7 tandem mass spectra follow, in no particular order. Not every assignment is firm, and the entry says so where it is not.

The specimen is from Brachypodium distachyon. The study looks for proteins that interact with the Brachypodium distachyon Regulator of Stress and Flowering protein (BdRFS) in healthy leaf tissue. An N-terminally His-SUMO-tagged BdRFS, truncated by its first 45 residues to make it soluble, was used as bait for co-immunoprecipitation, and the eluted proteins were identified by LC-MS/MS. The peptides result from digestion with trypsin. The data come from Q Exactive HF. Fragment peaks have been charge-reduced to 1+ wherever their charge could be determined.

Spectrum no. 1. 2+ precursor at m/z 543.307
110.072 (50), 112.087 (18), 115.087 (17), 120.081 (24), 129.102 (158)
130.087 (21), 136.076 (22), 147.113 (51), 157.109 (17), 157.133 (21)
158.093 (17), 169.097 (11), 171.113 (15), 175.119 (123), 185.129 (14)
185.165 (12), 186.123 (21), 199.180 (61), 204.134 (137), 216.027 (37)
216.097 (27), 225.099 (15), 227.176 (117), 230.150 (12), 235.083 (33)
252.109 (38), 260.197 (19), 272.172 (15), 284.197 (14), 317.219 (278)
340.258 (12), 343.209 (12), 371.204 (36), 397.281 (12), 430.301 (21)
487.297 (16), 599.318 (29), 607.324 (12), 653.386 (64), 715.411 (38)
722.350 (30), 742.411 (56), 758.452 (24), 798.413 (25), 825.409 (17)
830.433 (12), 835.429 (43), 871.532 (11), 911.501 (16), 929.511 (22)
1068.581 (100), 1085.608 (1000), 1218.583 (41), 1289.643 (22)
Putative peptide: RVDVEAQLR - strong
PTMs: none
Intensity explained: 45%
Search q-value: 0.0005
Species: Brachypodium distachyon
Neutral mass: 1084.599 Da
Residues whose order the peaks leave open: V4-E5, A6-Q7
Peak identities:
110.072 (50) [?], 112.087 (18) [imm. R-NH3], 115.087 (17) [?], 120.081 (24) [?], 129.102 (158) [?]
130.087 (21) [?], 136.076 (22) [?], 147.113 (51) [?], 157.109 (17) [y1-H2O], 157.133 (21) [?]
158.093 (17) [y1-NH3], 169.097 (11) [?], 171.113 (15) [?], 175.119 (123) [y1], 185.129 (14) [?]
185.165 (12) [?], 186.123 (21) [?], 199.180 (61) [?], 204.134 (137) [?], 216.027 (37) [?]
216.097 (27) [?], 225.099 (15) [?], 227.176 (117) [?], 230.150 (12) [?], 235.083 (33) [?]
252.109 (38) [?], 260.197 (19) [?], 272.172 (15) [?], 284.197 (14) [?], 317.219 (278) [?]
340.258 (12) [?], 343.209 (12) [a3], 371.204 (36) [b3], 397.281 (12) [?], 430.301 (21) [?]
487.297 (16) [y4], 599.318 (29) [b5], 607.324 (12) [?], 653.386 (64) [?], 715.411 (38) [y6]
722.350 (30) [?], 742.411 (56) [?], 758.452 (24) [?], 798.413 (25) [b7], 825.409 (17) [?]
830.433 (12) [y7], 835.429 (43) [?], 871.532 (11) [?], 911.501 (16) [b8], 929.511 (22) [y8]
1068.581 (100) [?], 1085.608 (1000) [p], 1218.583 (41) [?], 1289.643 (22) [?]

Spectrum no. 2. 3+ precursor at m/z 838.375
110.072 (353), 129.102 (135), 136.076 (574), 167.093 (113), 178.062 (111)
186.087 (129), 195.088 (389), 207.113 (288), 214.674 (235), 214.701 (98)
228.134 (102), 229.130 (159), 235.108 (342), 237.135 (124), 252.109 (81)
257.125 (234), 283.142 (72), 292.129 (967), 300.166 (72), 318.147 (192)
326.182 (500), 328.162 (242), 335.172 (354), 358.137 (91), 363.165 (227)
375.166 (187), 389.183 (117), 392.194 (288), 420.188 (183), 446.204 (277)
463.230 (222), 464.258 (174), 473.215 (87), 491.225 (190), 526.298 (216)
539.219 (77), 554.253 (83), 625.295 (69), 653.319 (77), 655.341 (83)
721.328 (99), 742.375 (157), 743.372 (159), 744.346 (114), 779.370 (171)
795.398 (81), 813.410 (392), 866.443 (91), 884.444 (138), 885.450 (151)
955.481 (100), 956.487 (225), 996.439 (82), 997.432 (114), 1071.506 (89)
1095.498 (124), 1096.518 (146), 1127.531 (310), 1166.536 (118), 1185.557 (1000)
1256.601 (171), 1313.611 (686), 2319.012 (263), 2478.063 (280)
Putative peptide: GHGFAHRPESLEDDADAEDAFAR - weak
Neutral mass: 2512.103 Da
Peak identities:
110.072 (353) [imm. H], 129.102 (135) [?], 136.076 (574) [?], 167.093 (113) [a2], 178.062 (111) [?]
186.087 (129) [?], 195.088 (389) [b2], 207.113 (288) [?], 214.674 (235) [?], 214.701 (98) [?]
228.134 (102) [?], 229.130 (159) [y2-NH3], 235.108 (342) [?], 237.135 (124) [?], 252.109 (81) [b3]
257.125 (234) [?], 283.142 (72) [?], 292.129 (967) [?], 300.166 (72) [?], 318.147 (192) [?]
326.182 (500) [?], 328.162 (242) [?], 335.172 (354) [?], 358.137 (91) [?], 363.165 (227) [?]
375.166 (187) [?], 389.183 (117) [?], 392.194 (288) [?], 420.188 (183) [?], 446.204 (277) [?]
463.230 (222) [?], 464.258 (174) [y4], 473.215 (87) [?], 491.225 (190) [?], 526.298 (216) [?]
539.219 (77) [?], 554.253 (83) [?], 625.295 (69) [?], 653.319 (77) [?], 655.341 (83) [?]
721.328 (99) [?], 742.375 (157) [?], 743.372 (159) [?], 744.346 (114) [?], 779.370 (171) [y7]
795.398 (81) [?], 813.410 (392) [?], 866.443 (91) [?], 884.444 (138) [?], 885.450 (151) [?]
955.481 (100) [?], 956.487 (225) [?], 996.439 (82) [?], 997.432 (114) [?], 1071.506 (89) [?]
1095.498 (124) [?], 1096.518 (146) [?], 1127.531 (310) [?], 1166.536 (118) [?], 1185.557 (1000) [?]
1256.601 (171) [?], 1313.611 (686) [?], 2319.012 (263) [y21], 2478.063 (280) [?]

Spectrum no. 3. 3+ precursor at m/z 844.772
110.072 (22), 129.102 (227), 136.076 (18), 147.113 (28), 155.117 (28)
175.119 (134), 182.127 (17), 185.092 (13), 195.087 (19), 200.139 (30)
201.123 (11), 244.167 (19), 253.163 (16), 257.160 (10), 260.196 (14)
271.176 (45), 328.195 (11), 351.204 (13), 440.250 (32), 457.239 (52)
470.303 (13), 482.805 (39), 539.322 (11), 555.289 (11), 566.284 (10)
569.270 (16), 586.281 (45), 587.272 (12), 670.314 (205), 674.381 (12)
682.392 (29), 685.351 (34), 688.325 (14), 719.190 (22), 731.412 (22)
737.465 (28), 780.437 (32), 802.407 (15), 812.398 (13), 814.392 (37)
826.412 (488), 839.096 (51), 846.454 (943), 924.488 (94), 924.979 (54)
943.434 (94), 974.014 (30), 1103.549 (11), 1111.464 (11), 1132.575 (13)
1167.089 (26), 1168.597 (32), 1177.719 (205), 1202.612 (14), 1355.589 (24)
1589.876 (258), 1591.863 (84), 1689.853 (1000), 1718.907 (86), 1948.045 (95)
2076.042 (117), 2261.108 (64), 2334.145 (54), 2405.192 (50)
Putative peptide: KAAGEEVEEPEADVNARPAVPVVR - very strong
PTMs: none
Intensity explained: 29%
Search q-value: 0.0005
Species: Brachypodium distachyon
Neutral mass: 2531.294 Da
Residues whose order the peaks leave open: P10-E11, A12-D13, V14-N15, A16-R17, P18-V20, P21-V23
Peak identities:
110.072 (22) [?], 129.102 (227) [?], 136.076 (18) [?], 147.113 (28) [?], 155.117 (28) [?]
175.119 (134) [y1], 182.127 (17) [b2-H2O], 185.092 (13) [?], 195.087 (19) [?], 200.139 (30) [b2]
201.123 (11) [?], 244.167 (19) [?], 253.163 (16) [b3-H2O], 257.160 (10) [y2-NH3], 260.196 (14) [?]
271.176 (45) [b3], 328.195 (11) [b4], 351.204 (13) [?], 440.250 (32) [?], 457.239 (52) [b5]
470.303 (13) [y4], 482.805 (39) [y9++], 539.322 (11) [?], 555.289 (11) [?], 566.284 (10) [?]
569.270 (16) [?], 586.281 (45) [b6], 587.272 (12) [?], 670.314 (205) [?], 674.381 (12) [?]
682.392 (29) [y13++], 685.351 (34) [b7], 688.325 (14) [?], 719.190 (22) [?], 731.412 (22) [?]
737.465 (28) [y7], 780.437 (32) [?], 802.407 (15) [?], 812.398 (13) [?], 814.392 (37) [b8]
826.412 (488) [?], 839.096 (51) [p-NH3+++], 846.454 (943) [?], 924.488 (94) [y17++], 924.979 (54) [?]
943.434 (94) [b9], 974.014 (30) [y18++], 1103.549 (11) [?], 1111.464 (11) [?], 1132.575 (13) [?]
1167.089 (26) [y22++], 1168.597 (32) [?], 1177.719 (205) [y11], 1202.612 (14) [y23++], 1355.589 (24) [b13]
1589.876 (258) [y15], 1591.863 (84) [?], 1689.853 (1000) [?], 1718.907 (86) [y16], 1948.045 (95) [?]
2076.042 (117) [y19], 2261.108 (64) [?], 2334.145 (54) [?], 2405.192 (50) [?]

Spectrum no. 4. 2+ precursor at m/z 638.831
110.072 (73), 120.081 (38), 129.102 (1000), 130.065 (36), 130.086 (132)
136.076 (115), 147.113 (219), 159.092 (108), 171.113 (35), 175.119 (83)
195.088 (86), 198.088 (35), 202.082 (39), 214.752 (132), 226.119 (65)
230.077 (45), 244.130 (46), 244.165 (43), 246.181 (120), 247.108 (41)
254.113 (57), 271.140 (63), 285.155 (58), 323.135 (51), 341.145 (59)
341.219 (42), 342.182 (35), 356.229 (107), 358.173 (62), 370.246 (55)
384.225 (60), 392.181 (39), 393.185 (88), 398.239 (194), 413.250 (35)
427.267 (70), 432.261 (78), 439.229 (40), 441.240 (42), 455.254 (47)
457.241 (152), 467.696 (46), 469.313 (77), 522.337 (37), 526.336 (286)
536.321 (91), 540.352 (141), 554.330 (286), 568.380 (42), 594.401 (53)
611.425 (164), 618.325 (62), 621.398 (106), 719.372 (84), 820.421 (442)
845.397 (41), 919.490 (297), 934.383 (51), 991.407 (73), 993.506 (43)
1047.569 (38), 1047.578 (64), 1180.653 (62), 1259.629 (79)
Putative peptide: NDKVTTGEWVK - very strong
PTMs: none
Intensity explained: 46%
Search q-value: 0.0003
Species: Brachypodium distachyon
Neutral mass: 1275.647 Da
Residues whose order the peaks leave open: N1-D2, G7-E8
Peak identities:
110.072 (73) [?], 120.081 (38) [?], 129.102 (1000) [y1-H2O], 130.065 (36) [?], 130.086 (132) [y1-NH3]
136.076 (115) [?], 147.113 (219) [y1], 159.092 (108) [imm. W], 171.113 (35) [?], 175.119 (83) [?]
195.088 (86) [?], 198.088 (35) [?], 202.082 (39) [a2], 214.752 (132) [?], 226.119 (65) [?]
230.077 (45) [b2], 244.130 (46) [?], 244.165 (43) [?], 246.181 (120) [y2], 247.108 (41) [?]
254.113 (57) [?], 271.140 (63) [?], 285.155 (58) [?], 323.135 (51) [?], 341.145 (59) [b3-NH3]
341.219 (42) [?], 342.182 (35) [?], 356.229 (107) [?], 358.173 (62) [b3], 370.246 (55) [?]
384.225 (60) [?], 392.181 (39) [?], 393.185 (88) [?], 398.239 (194) [?], 413.250 (35) [?]
427.267 (70) [?], 432.261 (78) [y3], 439.229 (40) [b4-H2O], 441.240 (42) [?], 455.254 (47) [?]
457.241 (152) [b4], 467.696 (46) [?], 469.313 (77) [?], 522.337 (37) [?], 526.336 (286) [?]
536.321 (91) [?], 540.352 (141) [?], 554.330 (286) [?], 568.380 (42) [?], 594.401 (53) [?]
611.425 (164) [?], 618.325 (62) [y5], 621.398 (106) [?], 719.372 (84) [y6], 820.421 (442) [y7]
845.397 (41) [b8], 919.490 (297) [y8], 934.383 (51) [?], 991.407 (73) [?], 993.506 (43) [?]
1047.569 (38) [?], 1047.578 (64) [y9], 1180.653 (62) [?], 1259.629 (79) [?]

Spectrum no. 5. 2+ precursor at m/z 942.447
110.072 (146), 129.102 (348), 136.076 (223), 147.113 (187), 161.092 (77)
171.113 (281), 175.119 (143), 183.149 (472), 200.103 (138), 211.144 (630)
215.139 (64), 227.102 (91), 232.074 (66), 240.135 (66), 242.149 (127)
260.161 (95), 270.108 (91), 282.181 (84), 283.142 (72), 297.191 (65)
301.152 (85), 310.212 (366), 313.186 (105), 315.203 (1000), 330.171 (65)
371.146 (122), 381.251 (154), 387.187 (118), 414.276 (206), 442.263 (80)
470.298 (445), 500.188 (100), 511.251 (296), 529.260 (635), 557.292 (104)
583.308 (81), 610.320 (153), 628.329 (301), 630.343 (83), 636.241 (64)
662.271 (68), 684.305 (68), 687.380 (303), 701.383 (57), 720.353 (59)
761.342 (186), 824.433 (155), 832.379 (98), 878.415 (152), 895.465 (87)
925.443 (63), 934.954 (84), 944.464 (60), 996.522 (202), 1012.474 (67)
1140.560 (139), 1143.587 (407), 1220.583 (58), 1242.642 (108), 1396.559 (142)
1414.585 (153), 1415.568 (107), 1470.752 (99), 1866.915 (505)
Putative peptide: GKNMC(+57.02)AVATC(+57.02)ASYPIVAA - strong
PTMs: carbamidomethylation on C5 and carbamidomethylation on C10
Intensity explained: 15%
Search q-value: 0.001
Species: Brachypodium distachyon
Neutral mass: 1882.879 Da
Residues whose order the peaks leave open: G1-A6, T9-Y13, P14-I15
Peak identities:
110.072 (146) [?], 129.102 (348) [?], 136.076 (223) [imm. Y], 147.113 (187) [?], 161.092 (77) [y2]
171.113 (281) [?], 175.119 (143) [?], 183.149 (472) [?], 200.103 (138) [?], 211.144 (630) [?]
215.139 (64) [?], 227.102 (91) [?], 232.074 (66) [?], 240.135 (66) [?], 242.149 (127) [y3-H2O]
260.161 (95) [y3], 270.108 (91) [?], 282.181 (84) [?], 283.142 (72) [b3-NH3], 297.191 (65) [?]
301.152 (85) [?], 310.212 (366) [?], 313.186 (105) [?], 315.203 (1000) [?], 330.171 (65) [?]
371.146 (122) [?], 381.251 (154) [?], 387.187 (118) [?], 414.276 (206) [?], 442.263 (80) [?]
470.298 (445) [y5], 500.188 (100) [?], 511.251 (296) [?], 529.260 (635) [?], 557.292 (104) [?]
583.308 (81) [?], 610.320 (153) [?], 628.329 (301) [?], 630.343 (83) [?], 636.241 (64) [?]
662.271 (68) [b6], 684.305 (68) [?], 687.380 (303) [?], 701.383 (57) [?], 720.353 (59) [?]
761.342 (186) [b7], 824.433 (155) [?], 832.379 (98) [b8], 878.415 (152) [?], 895.465 (87) [?]
925.443 (63) [?], 934.954 (84) [?], 944.464 (60) [?], 996.522 (202) [?], 1012.474 (67) [?]
1140.560 (139) [?], 1143.587 (407) [?], 1220.583 (58) [?], 1242.642 (108) [?], 1396.559 (142) [b13-H2O]
1414.585 (153) [b13], 1415.568 (107) [?], 1470.752 (99) [?], 1866.915 (505) [?]

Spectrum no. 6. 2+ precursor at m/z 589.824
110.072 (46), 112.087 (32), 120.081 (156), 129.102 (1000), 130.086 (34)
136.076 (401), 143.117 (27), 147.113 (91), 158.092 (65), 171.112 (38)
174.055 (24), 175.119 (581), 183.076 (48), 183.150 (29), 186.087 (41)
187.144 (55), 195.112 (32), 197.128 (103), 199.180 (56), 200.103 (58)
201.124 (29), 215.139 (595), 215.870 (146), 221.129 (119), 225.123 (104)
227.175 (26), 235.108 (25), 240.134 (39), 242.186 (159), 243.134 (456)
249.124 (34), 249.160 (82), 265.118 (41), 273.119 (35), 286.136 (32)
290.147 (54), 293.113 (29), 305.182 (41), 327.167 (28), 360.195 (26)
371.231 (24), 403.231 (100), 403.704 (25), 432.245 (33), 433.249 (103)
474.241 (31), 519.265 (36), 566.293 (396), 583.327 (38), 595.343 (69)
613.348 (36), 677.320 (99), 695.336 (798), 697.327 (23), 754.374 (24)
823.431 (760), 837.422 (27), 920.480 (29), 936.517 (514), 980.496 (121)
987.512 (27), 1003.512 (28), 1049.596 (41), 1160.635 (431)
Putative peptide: ELLKEYIDR - very strong
PTMs: none
Intensity explained: 62%
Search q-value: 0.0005
Species: Brachypodium distachyon
Neutral mass: 1177.633 Da
Residues whose order the peaks leave open: none
Peak identities:
110.072 (46) [?], 112.087 (32) [imm. R-NH3], 120.081 (156) [?], 129.102 (1000) [?], 130.086 (34) [?]
136.076 (401) [imm. Y], 143.117 (27) [?], 147.113 (91) [?], 158.092 (65) [y1-NH3], 171.112 (38) [?]
174.055 (24) [?], 175.119 (581) [y1], 183.076 (48) [?], 183.150 (29) [?], 186.087 (41) [?]
187.144 (55) [?], 195.112 (32) [?], 197.128 (103) [?], 199.180 (56) [int(LL-CO)], 200.103 (58) [?]
201.124 (29) [?], 215.139 (595) [a2], 215.870 (146) [?], 221.129 (119) [?], 225.123 (104) [b2-H2O]
227.175 (26) [int(LL)], 235.108 (25) [?], 240.134 (39) [?], 242.186 (159) [int(LK)], 243.134 (456) [b2]
249.124 (34) [?], 249.160 (82) [?], 265.118 (41) [int(EY-CO)], 273.119 (35) [y2-NH3], 286.136 (32) [?]
290.147 (54) [y2], 293.113 (29) [int(EY)], 305.182 (41) [?], 327.167 (28) [?], 360.195 (26) [?]
371.231 (24) [int(LKE)], 403.231 (100) [y3], 403.704 (25) [y6-NH3++], 432.245 (33) [?], 433.249 (103) [?]
474.241 (31) [?], 519.265 (36) [?], 566.293 (396) [y4], 583.327 (38) [?], 595.343 (69) [b5-H2O]
613.348 (36) [?], 677.320 (99) [y5-H2O], 695.336 (798) [y5], 697.327 (23) [?], 754.374 (24) [?]
823.431 (760) [y6], 837.422 (27) [?], 920.480 (29) [?], 936.517 (514) [y7], 980.496 (121) [?]
987.512 (27) [b8-NH3], 1003.512 (28) [?], 1049.596 (41) [y8], 1160.635 (431) [?]

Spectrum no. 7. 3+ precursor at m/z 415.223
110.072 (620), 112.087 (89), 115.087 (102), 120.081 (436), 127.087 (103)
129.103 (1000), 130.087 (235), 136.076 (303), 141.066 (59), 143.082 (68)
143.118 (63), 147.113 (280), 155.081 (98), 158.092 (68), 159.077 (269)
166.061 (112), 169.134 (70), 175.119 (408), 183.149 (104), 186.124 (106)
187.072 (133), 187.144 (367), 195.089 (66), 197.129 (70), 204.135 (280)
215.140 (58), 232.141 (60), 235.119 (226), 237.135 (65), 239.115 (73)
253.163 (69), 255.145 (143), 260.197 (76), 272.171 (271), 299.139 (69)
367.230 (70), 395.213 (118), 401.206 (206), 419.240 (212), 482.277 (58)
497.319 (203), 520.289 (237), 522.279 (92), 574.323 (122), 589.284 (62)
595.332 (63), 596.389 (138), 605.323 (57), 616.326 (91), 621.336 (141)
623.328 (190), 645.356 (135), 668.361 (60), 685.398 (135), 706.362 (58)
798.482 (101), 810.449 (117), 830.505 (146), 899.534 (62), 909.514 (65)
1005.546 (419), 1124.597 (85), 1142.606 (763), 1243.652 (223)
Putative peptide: THRVETTFPR - very strong
PTMs: none
Intensity explained: 43%
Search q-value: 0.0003
Species: Brachypodium distachyon
Neutral mass: 1242.647 Da
Residues whose order the peaks leave open: V4-E5
Peak identities:
110.072 (620) [imm. H], 112.087 (89) [imm. R-NH3], 115.087 (102) [?], 120.081 (436) [imm. F], 127.087 (103) [?]
129.103 (1000) [?], 130.087 (235) [?], 136.076 (303) [?], 141.066 (59) [?], 143.082 (68) [?]
143.118 (63) [?], 147.113 (280) [?], 155.081 (98) [?], 158.092 (68) [y1-NH3], 159.077 (269) [?]
166.061 (112) [?], 169.134 (70) [?], 175.119 (408) [y1], 183.149 (104) [?], 186.124 (106) [?]
187.072 (133) [?], 187.144 (367) [?], 195.089 (66) [?], 197.129 (70) [?], 204.135 (280) [?]
215.140 (58) [?], 232.141 (60) [?], 235.119 (226) [?], 237.135 (65) [?], 239.115 (73) [b2]
253.163 (69) [?], 255.145 (143) [y2-NH3], 260.197 (76) [?], 272.171 (271) [y2], 299.139 (69) [?]
367.230 (70) [?], 395.213 (118) [b3], 401.206 (206) [?], 419.240 (212) [y3], 482.277 (58) [?]
497.319 (203) [?], 520.289 (237) [y4], 522.279 (92) [int(HRVE)], 574.323 (122) [?], 589.284 (62) [?]
595.332 (63) [a5], 596.389 (138) [?], 605.323 (57) [?], 616.326 (91) [?], 621.336 (141) [y5]
623.328 (190) [b5], 645.356 (135) [?], 668.361 (60) [?], 685.398 (135) [?], 706.362 (58) [b6-H2O]
798.482 (101) [?], 810.449 (117) [?], 830.505 (146) [?], 899.534 (62) [?], 909.514 (65) [?]
1005.546 (419) [y8], 1124.597 (85) [y9-H2O], 1142.606 (763) [y9], 1243.652 (223) [p]